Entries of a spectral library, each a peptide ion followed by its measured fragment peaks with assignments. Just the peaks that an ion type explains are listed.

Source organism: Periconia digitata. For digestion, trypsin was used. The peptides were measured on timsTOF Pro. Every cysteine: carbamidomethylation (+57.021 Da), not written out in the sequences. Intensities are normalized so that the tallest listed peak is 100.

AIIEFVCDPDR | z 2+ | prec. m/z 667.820
387.195	47	y3
427.249	28	b4
502.223	32	y4
556.307	7	b5-H2O
574.319	39	b5
575.764	11	y9++
662.253	78	y5
673.388	25	b6
761.321	88	y6
833.427	8	b7
891.354	9	y7-NH3
908.387	100	y7
1037.428	98	y8
1150.516	12	y9
Probability: 0.99